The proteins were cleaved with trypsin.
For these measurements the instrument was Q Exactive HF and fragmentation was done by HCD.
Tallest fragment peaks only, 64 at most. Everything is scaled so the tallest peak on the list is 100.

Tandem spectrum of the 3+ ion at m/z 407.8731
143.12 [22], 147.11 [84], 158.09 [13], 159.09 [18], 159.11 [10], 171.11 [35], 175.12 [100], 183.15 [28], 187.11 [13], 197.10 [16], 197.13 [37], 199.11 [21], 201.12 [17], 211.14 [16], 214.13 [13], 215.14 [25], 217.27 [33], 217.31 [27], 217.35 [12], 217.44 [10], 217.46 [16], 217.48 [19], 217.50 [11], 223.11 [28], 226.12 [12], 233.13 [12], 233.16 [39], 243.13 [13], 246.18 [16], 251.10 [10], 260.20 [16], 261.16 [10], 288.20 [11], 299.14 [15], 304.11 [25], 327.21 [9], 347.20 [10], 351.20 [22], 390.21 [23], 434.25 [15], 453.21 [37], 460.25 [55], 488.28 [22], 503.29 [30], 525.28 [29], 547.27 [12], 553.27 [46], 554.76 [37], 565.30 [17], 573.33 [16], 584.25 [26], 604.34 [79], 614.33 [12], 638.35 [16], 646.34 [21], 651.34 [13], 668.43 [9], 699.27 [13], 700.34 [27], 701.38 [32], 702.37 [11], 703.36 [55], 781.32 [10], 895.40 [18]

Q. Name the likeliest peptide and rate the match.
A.
1) IGRPVDMYDR | near certain

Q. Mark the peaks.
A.
143.12,a2
158.09,y1-NH3
171.11,b2
175.12,y1
299.14,y7^3
327.21,b3
453.21,y3
554.76,y9^2
584.25,y4
638.35,b6
699.27,y5
781.32,y6-NH3
895.40,y7